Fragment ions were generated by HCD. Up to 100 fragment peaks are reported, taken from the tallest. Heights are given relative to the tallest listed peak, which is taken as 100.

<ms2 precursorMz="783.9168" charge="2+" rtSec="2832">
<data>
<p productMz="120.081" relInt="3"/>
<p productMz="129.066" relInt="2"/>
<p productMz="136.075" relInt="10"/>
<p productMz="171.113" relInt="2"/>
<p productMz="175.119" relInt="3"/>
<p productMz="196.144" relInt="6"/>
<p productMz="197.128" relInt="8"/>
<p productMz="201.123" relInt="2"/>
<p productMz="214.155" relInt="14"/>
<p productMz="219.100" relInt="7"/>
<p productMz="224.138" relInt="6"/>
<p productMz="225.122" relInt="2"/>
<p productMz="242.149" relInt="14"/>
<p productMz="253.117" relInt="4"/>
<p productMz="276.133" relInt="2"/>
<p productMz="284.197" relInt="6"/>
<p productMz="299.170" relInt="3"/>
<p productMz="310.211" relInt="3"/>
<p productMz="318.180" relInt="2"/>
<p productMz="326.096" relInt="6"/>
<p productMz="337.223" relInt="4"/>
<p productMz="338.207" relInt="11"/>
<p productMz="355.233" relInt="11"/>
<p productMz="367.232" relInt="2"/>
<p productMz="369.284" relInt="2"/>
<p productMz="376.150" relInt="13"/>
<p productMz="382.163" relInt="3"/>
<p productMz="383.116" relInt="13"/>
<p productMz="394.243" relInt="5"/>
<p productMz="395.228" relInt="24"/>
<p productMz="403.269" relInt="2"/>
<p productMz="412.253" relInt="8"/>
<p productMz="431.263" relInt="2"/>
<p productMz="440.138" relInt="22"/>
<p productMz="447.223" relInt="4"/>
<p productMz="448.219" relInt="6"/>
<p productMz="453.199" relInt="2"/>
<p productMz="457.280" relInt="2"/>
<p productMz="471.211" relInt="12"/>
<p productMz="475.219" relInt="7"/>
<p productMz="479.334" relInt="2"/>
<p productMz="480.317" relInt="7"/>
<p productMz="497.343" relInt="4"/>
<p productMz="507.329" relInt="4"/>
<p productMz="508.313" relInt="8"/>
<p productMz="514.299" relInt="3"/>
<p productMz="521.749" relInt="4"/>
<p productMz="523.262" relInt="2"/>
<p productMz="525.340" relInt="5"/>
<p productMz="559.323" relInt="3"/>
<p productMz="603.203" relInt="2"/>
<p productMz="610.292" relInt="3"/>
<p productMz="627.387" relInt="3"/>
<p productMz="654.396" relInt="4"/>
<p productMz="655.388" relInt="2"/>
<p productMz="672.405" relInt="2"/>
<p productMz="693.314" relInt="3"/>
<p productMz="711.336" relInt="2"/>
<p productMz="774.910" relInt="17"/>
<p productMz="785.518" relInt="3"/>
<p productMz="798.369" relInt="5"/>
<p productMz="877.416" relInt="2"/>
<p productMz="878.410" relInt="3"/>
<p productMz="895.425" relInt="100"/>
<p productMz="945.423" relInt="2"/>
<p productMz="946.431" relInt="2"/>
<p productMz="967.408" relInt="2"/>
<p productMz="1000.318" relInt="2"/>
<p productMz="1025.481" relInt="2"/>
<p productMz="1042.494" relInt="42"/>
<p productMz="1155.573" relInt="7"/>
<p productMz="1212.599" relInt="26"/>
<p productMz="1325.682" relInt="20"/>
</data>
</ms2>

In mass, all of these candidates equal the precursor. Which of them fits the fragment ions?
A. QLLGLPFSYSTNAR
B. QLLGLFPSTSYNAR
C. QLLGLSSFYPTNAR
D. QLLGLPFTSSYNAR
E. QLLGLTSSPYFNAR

Answer: B
Matched b and y ions by option: 12 for A, 17 for B, 10 for C, 13 for D and 10 for E.

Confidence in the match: 0.99
Fragment annotation:
- 175.12: y1
- 523.26: y4
- 610.29: y5
- 711.34: y6
- 798.37: y7
- 895.43: y8
- 448.22: y8++
- 1042.49: y9
- 521.75: y9++
- 1155.57: y10
- 1212.60: y11
- 1325.68: y12
- 242.15: b2
- 355.23: b3
- 412.25: b4
- 525.34: b5
- 672.41: b6
- 877.42: y8-H2O
- 224.14: b2-H2O
- 225.12: b2-NH3
- 337.22: b3-H2O
- 338.21: b3-NH3
- 394.24: b4-H2O
- 395.23: b4-NH3
- 507.33: b5-H2O
- 508.31: b5-NH3
- 654.40: b6-H2O
- 214.16: a2
- 497.34: a5
- 774.91: precursor-H2O++
- 171.11: int LG
- 284.20: int LLG
- 318.18: int GLF
- 431.26: int LGLF
- 120.08: imm F
- 136.08: imm Y